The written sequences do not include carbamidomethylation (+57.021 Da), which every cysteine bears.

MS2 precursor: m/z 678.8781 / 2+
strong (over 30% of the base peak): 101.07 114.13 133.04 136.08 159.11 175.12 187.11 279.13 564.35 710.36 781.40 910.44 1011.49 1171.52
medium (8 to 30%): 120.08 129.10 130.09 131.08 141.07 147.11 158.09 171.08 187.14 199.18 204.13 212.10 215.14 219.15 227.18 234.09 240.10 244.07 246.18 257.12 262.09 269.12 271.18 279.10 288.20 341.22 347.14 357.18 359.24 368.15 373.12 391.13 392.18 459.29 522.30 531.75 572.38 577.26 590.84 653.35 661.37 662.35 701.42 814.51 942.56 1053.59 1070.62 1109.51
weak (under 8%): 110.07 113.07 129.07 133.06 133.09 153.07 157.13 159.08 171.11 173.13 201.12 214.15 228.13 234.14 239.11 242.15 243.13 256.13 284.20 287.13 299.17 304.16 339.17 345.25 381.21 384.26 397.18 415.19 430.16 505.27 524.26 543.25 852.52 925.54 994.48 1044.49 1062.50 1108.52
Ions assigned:
y1 +K 147.11
y2 +V 246.18
y3 +V 345.25
y4 +N 459.29
y5 +L 572.38
y6 +E 701.42
y7 +I 814.51
y8 +Q 942.56
y9 +Q 1070.62
b2 +GT 159.08
b3 +Q 287.13
b4 +Q 415.19
b5 +Q 543.25
y1-H2O 129.10
y1-NH3 130.09
y8-NH3 925.54
y9-NH3 1053.59
y10-H2O++ 590.84
b2-H2O 141.07
b3-H2O 269.12
b4-H2O 397.18
a2 131.08
immonium Q 101.07
Potential peptides:
1) GTQQQIELNVVK | 99%
PTMs: none | Mass error: +0.6 ppm | Explained intensity: 18% | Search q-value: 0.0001 | Residues whose order the peaks leave open: G1-T2
Looks chimeric with: SVCTEAGMYAIR (2+, m/z 679.32): y1 175.12, b2 187.11, y2 288.20, b3 347.14, y3 359.24, y4 522.30, y5 653.35, y6 710.36, y7 781.40, y8 910.44, y9 1011.49, y10 1171.52

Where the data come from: Organism of origin: Arabidopsis thaliana. Recorded for this sample: material: anthers; time: flower stage 12-15; genotype: QQS overexpression (35S:QQS-GFP); extract: anti-GFP immunoprecipitation. The proteins were cleaved with trypsin. Run on LTQ, fragmented with HCD.